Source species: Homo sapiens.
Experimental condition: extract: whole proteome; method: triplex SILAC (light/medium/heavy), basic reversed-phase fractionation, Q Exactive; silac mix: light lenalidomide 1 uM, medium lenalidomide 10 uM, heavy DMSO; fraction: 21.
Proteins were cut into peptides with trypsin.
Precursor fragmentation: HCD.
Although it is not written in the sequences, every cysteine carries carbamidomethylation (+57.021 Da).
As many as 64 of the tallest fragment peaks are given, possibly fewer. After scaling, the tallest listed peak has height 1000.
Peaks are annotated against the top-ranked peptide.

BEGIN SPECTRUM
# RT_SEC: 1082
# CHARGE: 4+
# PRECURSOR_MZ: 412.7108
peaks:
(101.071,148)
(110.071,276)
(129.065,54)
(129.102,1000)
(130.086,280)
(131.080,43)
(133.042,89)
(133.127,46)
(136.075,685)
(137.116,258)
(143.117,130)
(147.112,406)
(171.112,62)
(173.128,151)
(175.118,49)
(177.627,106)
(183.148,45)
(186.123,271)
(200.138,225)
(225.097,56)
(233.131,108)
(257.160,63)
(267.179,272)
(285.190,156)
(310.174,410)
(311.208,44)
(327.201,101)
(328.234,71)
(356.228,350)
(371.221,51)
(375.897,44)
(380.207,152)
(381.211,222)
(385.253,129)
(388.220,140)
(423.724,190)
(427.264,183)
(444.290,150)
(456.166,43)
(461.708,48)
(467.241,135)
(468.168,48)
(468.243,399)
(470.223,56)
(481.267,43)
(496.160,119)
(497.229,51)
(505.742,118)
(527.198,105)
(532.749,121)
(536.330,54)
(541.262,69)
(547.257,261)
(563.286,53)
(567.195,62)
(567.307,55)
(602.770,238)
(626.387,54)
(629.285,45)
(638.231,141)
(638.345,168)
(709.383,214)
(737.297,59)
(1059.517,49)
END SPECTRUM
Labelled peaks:
imm(Q): 101.071
imm(H): 110.071
y1-H2O: 129.102
y1-NH3: 130.086
imm(C(cam)): 133.042
imm(Y): 136.075
int VA-CO: 143.117
y1: 147.112
int VA: 171.112
b2: 186.123
int SH: 225.097
b3-H2O: 267.179
b3: 285.190
y2: 310.174
a4: 328.234
b4: 356.228
y3: 381.211
y8(2+): 423.724
b5: 427.264
int CSHA: 456.166
b9-NH3(2+): 461.708
y9(2+): 467.241
y4: 468.243
b9(2+): 470.223
b10-NH3(2+): 497.229
b10(2+): 505.742
b11-NH3(2+): 532.749
b11(2+): 541.262
y10(2+): 547.257
y5: 567.307
y11-NH3(2+): 602.770
y6: 638.345
y7: 709.383
Matches: {"GKVAAQCSHAAVSAYK": "almost certain, 99%"}
Mods: only the fixed ones | Elemental formula: C70H114N22O22S | Monoisotopic mass: 1646.8199 Da | Mass error: -3.5 ppm | Explained intensity: 72% | Source protein: Peptidyl-tRNA hydrolase 2, mitochondrial (PTRH2, Q9Y3E5) | Position in protein: 80-95 | Taxon: Homo sapiens